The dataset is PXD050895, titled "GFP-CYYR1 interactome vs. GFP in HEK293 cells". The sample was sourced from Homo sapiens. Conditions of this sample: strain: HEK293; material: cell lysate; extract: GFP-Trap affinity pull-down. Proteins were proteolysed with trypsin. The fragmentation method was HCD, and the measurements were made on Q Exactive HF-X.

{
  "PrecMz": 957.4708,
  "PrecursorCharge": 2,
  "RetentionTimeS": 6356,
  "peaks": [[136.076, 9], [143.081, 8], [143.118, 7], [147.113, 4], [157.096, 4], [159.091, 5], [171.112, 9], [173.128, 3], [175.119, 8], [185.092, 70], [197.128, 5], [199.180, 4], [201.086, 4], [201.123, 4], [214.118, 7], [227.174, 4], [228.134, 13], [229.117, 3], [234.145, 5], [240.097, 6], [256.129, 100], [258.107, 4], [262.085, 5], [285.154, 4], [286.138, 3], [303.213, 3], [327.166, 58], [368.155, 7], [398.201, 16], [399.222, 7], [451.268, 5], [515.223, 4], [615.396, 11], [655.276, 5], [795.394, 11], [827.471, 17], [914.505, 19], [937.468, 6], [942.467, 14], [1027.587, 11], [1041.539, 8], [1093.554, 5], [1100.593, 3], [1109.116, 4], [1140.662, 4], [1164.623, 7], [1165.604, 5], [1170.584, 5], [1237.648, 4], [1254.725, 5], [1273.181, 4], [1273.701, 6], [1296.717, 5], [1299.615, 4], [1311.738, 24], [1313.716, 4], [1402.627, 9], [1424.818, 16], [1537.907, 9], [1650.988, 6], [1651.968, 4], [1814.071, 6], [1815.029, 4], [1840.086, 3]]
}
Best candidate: GLLDLCEEVFGTADLYR
Probability correct: 90%
Calculated monoisotopic mass: 1912.9241 Da
Precursor error: +1.6 ppm
Bonds covered: 10 of 16
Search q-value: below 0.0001
From protein: DnaJ homolog subfamily C member 9 (DNAJC9, Q8WXX5)
Measured neutral mass: 1912.927 Da
Residues whose order the peaks leave open: G1-L2, L3-D4, G11-D14, L15-Y16
Peaks accounted for:
y1 +R: 175.119
y3 +LY: 451.268
y7: 795.394
y8 +F: 942.467
y9 +V: 1041.539
y10 +E: 1170.584
y11 +E: 1299.615
y12 +C: 1402.627
b2 +GL: 171.112
b4 +LD: 399.222
a2: 143.118
imm. Y: 136.076